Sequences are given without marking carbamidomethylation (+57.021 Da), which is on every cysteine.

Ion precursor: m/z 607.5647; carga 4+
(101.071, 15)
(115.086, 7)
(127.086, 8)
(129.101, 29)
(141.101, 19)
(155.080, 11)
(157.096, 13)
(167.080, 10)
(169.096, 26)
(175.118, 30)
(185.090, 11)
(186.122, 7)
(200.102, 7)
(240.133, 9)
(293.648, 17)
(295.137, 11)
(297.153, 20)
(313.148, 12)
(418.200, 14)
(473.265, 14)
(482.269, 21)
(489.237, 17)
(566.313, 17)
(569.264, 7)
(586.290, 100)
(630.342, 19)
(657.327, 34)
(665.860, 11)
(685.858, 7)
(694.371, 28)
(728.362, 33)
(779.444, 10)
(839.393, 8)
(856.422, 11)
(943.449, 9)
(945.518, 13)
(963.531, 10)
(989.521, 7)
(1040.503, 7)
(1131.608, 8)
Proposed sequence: KAAPRPSAPSPAQAGPSQAAPAAGDR [99%]
Mods: none; Mass error: -4.8 ppm; Intensity explained: 93%; Organism: Streptomyces coelicolor; Precursor neutral mass: 2426.230 Da
Fragment matches: 101.071 imm(Q) | 127.086 b3-H2O++ | 141.101 internal AP-CO | 155.080 internal GP | 157.096 internal PS-CO | 167.080 internal PS-H2O | 169.096 internal AP | 175.118 y1 | 185.090 internal PS | 200.102 internal AQ | 240.133 internal AAP | 293.648 y6++ | 295.137 internal PSQ-H2O | 297.153 internal PAQ | 313.148 internal PSQ | 418.200 y4 | 473.265 b10-H2O++ | 482.269 b10++ | 489.237 y5 | 566.313 b12++ | 569.264 y6-NH3 | 586.290 y6 | 630.342 b13++ | 657.327 y7 | 665.860 b14++ | 685.858 b15-NH3++ | 694.371 b15++ | 728.362 y8 | 779.444 b8 | 839.393 y9-NH3 | 856.422 y9 | 943.449 y10 | 945.518 b10-H2O | 963.531 b10 | 1040.503 y11 | 1131.608 b12

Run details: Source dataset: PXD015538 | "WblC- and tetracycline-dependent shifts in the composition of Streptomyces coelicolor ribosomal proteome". The sample was taken from Streptomyces coelicolor A3(2). Conditions of this sample: strain: A3(2); material: 70S ribosome fraction; genotype: wild type; treatment: untreated. Proteins were digested with trypsin. Fragment spectra were generated by HCD and measured on Q Exactive.